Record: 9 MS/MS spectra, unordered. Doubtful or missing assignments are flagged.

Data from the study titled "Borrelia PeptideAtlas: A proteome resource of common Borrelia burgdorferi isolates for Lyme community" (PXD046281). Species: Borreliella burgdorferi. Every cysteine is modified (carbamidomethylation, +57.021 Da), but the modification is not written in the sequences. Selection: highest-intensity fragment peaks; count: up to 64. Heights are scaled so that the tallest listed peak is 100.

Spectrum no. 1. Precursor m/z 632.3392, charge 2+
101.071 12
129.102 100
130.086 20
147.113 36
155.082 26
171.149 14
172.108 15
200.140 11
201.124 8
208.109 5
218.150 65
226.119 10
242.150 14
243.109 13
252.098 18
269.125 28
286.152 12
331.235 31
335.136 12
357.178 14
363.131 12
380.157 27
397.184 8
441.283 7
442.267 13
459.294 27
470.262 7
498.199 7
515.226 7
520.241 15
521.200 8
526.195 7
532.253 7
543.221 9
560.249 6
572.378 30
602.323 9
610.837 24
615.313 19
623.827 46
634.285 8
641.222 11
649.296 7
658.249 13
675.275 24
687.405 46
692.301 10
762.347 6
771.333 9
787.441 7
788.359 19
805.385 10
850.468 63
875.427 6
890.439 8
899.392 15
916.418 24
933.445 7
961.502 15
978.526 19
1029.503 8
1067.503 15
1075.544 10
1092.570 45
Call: no peptide assigned

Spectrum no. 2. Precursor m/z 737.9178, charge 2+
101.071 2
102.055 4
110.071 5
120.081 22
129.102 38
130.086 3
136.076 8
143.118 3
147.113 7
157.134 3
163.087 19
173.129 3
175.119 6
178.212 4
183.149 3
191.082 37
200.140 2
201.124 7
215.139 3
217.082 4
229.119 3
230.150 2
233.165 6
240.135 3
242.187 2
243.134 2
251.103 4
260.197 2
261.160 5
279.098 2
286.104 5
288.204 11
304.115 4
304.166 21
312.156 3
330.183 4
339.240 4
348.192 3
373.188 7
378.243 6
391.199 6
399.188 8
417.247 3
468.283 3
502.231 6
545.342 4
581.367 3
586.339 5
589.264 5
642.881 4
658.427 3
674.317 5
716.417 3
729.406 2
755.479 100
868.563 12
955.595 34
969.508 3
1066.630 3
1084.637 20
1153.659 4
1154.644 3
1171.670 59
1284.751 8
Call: [Acetyl]-FLSESIPLKELR picked at isotope +1
Assignment confidence: 0.99
Mods: acetylation on the N-terminus
Share of listed intensity explained: 60%
Backbone bonds with an ion: 11 of 11
Order not fixed by the main ion series: none
Peak annotations:
* 102.06 = E immonium
* 120.08 = F immonium
* 173.13 = int LS-CO
* 175.12 = y1
* 201.12 = int LS
* 215.14 = int EL-CO
* 217.08 = int SE
* 242.19 = int LK
* 243.13 = int EL
* 286.10 = int SES-H2O
* 288.20 = y2
* 304.12 = int SES
* 339.24 = int PLK
* 378.24 = y6²⁺
* 417.25 = y3
* 468.28 = int PLKE
* 545.34 = y4
* 581.37 = int PLKEL
* 586.34 = y10²⁺
* 642.88 = y11²⁺
* 658.43 = y5
* 755.48 = y6
* 868.56 = y7
* 955.60 = y8
* 1066.63 = y9-H2O
* 1084.64 = y9
* 1153.66 = y10-H2O
* 1154.64 = y10-NH3
* 1171.67 = y10
* 1284.75 = y11

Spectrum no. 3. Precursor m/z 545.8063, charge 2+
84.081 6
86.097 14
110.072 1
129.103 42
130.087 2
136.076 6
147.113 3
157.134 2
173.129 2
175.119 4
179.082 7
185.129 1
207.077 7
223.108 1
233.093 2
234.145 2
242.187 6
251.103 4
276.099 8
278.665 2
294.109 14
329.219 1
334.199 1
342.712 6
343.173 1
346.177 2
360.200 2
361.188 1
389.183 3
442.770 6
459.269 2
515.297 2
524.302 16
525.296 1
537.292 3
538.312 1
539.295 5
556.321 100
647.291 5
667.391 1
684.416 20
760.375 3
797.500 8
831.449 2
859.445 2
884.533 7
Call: [Acetyl]-YSLKPVANR picked at isotope +1
Assignment confidence: 0.99
Mods: acetylation on the N-terminus
Share of listed intensity explained: 59%
Backbone bonds with an ion: 7 of 8
Order not fixed by the main ion series: A7-N8
Peak annotations:
* 84.08 = K-NH3 immonium
* 86.10 = L/I immonium
* 136.08 = Y immonium
* 175.12 = y1
* 242.19 = int LK
* 278.67 = y5²⁺
* 329.22 = int SLK
* 334.20 = y6-NH3²⁺
* 342.71 = y6²⁺
* 343.17 = y3-NH3
* 360.20 = y3
* 442.77 = y8²⁺
* 459.27 = y4
* 539.30 = y5-NH3
* 556.32 = y5
* 667.39 = y6-NH3
* 684.42 = y6
* 797.50 = y7
* 884.53 = y8

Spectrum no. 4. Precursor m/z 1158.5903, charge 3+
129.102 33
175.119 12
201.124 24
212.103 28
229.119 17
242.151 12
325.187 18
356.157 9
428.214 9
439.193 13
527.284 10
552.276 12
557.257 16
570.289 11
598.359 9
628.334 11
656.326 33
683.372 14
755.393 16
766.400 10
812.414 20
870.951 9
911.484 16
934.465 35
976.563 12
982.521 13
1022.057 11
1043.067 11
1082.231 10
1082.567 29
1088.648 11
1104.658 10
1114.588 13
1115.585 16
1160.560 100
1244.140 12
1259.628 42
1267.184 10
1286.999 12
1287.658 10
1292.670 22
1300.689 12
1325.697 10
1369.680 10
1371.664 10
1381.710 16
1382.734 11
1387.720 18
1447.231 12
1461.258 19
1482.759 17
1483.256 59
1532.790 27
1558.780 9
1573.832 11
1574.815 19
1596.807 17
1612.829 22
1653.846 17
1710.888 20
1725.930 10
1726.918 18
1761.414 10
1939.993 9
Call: unidentified

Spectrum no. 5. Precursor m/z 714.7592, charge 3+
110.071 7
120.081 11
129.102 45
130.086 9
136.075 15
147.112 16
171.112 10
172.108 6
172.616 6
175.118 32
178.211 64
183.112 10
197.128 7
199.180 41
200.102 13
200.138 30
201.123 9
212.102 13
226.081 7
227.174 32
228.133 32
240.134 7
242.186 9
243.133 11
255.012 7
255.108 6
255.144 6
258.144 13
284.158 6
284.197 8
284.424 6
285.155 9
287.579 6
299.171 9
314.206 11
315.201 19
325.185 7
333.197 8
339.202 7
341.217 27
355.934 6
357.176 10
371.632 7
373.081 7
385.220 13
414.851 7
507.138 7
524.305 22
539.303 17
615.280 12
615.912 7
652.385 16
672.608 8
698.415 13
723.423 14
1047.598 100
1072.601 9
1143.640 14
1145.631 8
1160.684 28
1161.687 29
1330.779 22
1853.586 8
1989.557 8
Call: no reliable match

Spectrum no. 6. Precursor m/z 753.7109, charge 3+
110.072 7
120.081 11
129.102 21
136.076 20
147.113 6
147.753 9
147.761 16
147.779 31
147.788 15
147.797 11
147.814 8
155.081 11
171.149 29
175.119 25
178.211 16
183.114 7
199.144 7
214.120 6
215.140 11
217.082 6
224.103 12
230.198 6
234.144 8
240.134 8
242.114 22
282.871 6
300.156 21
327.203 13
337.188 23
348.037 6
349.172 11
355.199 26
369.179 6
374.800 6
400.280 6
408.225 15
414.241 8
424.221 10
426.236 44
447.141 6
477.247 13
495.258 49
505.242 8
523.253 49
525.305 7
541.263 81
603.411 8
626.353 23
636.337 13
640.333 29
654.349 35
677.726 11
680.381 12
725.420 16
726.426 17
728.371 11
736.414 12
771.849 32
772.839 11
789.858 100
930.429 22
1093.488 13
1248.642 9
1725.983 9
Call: unidentified

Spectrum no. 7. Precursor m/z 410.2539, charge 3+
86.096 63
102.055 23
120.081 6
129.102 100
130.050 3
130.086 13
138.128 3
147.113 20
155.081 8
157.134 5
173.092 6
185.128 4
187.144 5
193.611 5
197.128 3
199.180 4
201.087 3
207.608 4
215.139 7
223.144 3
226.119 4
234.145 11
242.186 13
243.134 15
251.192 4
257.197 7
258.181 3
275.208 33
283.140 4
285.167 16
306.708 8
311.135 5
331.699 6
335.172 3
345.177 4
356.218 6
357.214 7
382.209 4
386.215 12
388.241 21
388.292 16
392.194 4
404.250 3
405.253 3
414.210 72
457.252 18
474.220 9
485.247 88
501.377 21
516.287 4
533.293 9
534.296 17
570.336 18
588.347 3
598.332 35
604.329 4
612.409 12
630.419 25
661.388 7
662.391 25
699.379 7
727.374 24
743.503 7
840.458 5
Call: [Acetyl]-WKIQEIIKK picked at isotope +1
Assignment confidence: 0.90
Competing matches: [Acetyl]-WKQIEIIKK picked at isotope +1 (0.10)
Two adjacent residues could be the other way round.
Mods: acetylation on the N-terminus
Share of listed intensity explained: 49%
Backbone bonds with an ion: 5 of 8
Order not fixed by the main ion series: W1-Q4
Peak annotations, assuming the first:
* 86.10 = L/I immonium
* 102.06 = E immonium
* 129.10 = y1-H2O
* 130.09 = y1-NH3
* 147.11 = y1
* 251.19 = y4²⁺
* 257.20 = y2-H2O
* 258.18 = y2-NH3
* 275.21 = y2
* 306.71 = y5-H2O²⁺
* 356.22 = int EII
* 388.29 = y3
* 501.38 = y4
* 570.34 = a4
* 598.33 = b4
* 612.41 = y5-H2O
* 630.42 = y5
* 699.38 = a5
* 727.37 = b5
* 840.46 = b6

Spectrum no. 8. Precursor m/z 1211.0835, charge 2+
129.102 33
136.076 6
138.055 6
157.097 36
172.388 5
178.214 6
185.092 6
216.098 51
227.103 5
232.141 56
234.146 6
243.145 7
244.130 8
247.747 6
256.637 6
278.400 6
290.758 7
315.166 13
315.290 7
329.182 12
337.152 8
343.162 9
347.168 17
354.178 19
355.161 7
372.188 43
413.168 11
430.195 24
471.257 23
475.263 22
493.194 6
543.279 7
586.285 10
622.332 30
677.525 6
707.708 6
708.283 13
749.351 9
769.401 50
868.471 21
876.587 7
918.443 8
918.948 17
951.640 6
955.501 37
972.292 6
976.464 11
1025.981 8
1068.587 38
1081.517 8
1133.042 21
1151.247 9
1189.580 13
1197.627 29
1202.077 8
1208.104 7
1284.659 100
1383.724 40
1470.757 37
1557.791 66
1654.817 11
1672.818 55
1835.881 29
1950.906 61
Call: [Acetyl]-ISQ[Deamidated]VDYDSSVSELSVFFKDGR
Assignment confidence: 0.90
Mods: acetylation on the N-terminus and deamidation on Q3
Precursor error: +5.8 ppm
Share of listed intensity explained: 60%
Backbone bonds with an ion: 16 of 20
Order not fixed by the main ion series: I1-V4, G20-R21
Peak annotations:
* 136.08 = Y immonium
* 232.14 = y2
* 244.13 = int KD
* 347.17 = y3
* 475.26 = y4
* 493.19 = int VDYD
* 622.33 = y5
* 769.40 = y6
* 868.47 = y7
* 918.44 = y16²⁺
* 918.95 = y16²⁺+i
* 955.50 = y8
* 1068.59 = y9
* 1197.63 = y10
* 1202.08 = parent-H2O²⁺
* 1284.66 = y11
* 1383.72 = y12
* 1470.76 = y13
* 1557.79 = y14
* 1654.82 = y15-H2O
* 1672.82 = y15
* 1835.88 = y16
* 1950.91 = y17

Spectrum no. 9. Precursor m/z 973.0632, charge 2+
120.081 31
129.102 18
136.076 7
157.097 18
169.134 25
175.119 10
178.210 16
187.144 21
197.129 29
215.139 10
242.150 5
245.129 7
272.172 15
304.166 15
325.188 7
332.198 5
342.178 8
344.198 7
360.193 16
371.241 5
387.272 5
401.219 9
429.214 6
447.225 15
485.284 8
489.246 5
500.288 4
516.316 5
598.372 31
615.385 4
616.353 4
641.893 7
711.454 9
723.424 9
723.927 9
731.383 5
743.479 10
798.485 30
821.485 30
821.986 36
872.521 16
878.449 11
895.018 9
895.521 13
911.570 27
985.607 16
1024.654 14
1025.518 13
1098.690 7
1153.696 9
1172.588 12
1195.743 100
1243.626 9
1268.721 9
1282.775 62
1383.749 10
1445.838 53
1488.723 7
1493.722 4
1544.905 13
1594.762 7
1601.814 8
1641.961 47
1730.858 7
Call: [Acetyl]-IFPVYSPIIEKVEVLR picked at isotope +1
Assignment confidence: 0.99
Mods: acetylation on the N-terminus
Share of listed intensity explained: 63%
Backbone bonds with an ion: 14 of 15
Order not fixed by the main ion series: V14-L15
Peak annotations:
* 120.08 = F immonium
* 136.08 = Y immonium
* 169.13 = int PV-CO
* 175.12 = y1
* 197.13 = int PV
* 245.13 = int FP
* 344.20 = int FPV
* 360.19 = int PVY
* 387.27 = y3
* 447.23 = int PVYS
* 516.32 = y4
* 598.37 = y10²⁺
* 615.39 = y5
* 641.89 = y11²⁺
* 723.42 = y12²⁺
* 723.93 = y12²⁺+i
* 731.38 = b6-H2O
* 743.48 = y6
* 821.49 = y14²⁺
* 821.99 = y14²⁺+i
* 872.52 = y7
* 895.02 = y15²⁺
* 895.52 = y15²⁺+i
* 985.61 = y8
* 1098.69 = y9
* 1195.74 = y10
* 1282.78 = y11
* 1445.84 = y12
* 1544.91 = y13
* 1641.96 = y14